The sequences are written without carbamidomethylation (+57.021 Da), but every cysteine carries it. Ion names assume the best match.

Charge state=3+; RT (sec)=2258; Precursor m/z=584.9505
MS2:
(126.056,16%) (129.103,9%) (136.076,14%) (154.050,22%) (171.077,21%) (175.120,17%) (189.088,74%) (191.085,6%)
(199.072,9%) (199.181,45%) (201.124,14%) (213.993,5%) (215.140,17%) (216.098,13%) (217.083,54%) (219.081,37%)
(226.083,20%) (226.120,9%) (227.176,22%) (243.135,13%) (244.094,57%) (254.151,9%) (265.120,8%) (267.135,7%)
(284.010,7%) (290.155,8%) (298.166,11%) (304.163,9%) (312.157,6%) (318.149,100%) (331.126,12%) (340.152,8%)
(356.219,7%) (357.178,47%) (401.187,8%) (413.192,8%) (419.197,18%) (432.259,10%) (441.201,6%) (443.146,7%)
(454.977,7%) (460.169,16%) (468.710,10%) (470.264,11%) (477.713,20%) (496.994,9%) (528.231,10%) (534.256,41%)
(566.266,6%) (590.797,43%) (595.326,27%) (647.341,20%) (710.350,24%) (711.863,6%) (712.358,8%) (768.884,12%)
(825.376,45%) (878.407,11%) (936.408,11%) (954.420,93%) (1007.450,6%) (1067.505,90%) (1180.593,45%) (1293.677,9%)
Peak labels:
175.12  y1
304.16  y2
432.26  y3
595.33  y4
298.17  y4(2+)
710.35  y5
825.38  y6
413.19  y6(2+)
954.42  y7
477.71  y7(2+)
1067.51  y8
534.26  y8(2+)
1180.59  y9
590.80  y9(2+)
1293.68  y10
647.34  y10(2+)
711.86  y11(2+)
768.88  y12(2+)
217.08  b2
331.13  b3
460.17  b4
936.41  y7-H2O
468.71  y7-H2O(2+)
199.07  b2-H2O
443.15  b4-NH3
189.09  a2
199.18  internal II-CO
215.14  internal EI-CO
216.10  internal EN-CO
226.08  internal EN-H2O
227.18  internal II
243.14  internal EI
244.09  internal EN
356.22  internal EII
357.18  internal NEI
470.26  internal NEII
136.08  imm(Y)
712.36  y11(2+) 13C
Best match: SENEIIIEDDYKER, 99%
Mods: none
Chemical formula: C74H117N19O30
Monoisotopic mass: 1751.8214 Da
Mass error: +4.7 ppm
Bonds covered: 12 of 13
Taxon: Homo sapiens
Order not fixed by the main ion series: S1-E2

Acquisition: Sample origin: Homo sapiens. The fragments were produced by HCD.